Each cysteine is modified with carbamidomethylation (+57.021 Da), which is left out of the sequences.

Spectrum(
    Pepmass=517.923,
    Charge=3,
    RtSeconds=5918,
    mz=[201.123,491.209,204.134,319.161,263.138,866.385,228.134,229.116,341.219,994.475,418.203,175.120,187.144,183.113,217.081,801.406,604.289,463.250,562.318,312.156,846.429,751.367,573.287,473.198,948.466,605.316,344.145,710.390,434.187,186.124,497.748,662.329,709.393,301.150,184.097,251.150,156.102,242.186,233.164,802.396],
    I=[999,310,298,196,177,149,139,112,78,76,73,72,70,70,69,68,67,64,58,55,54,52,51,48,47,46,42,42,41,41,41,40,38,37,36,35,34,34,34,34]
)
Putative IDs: {"DLDTLKDFIGDN[Deamidated]GK": "99%"}
Elemental formula: C67H106N16O26
Intensity explained: 69%
Order not fixed by the main ion series: D1-L2, T4-L5, G13-K14
Peak annotations:
y2-H2O: 186.124
a2: 201.123
y2: 204.134
int. DT: 217.081
b2: 229.116
int. LK: 242.186
y3-H2O: 301.150
y3: 319.161
b3: 344.145
y4: 434.187
y5-H2O: 473.198
y5: 491.209
y9^2: 497.748
y6: 604.289
y12^2: 662.329
y7: 751.367
b7: 801.406
y8: 866.385
b8: 948.466
y9: 994.475

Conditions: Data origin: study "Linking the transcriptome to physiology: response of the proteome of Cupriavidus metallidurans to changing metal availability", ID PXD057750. Species: Cupriavidus metallidurans CH34. Sample conditions: medium: Tris-buffered mineral salt medium with sodium gluconate. The peptides result from digestion with trypsin. Mass spectrometer: Orbitrap Exploris 480. Fragmentation method: HCD.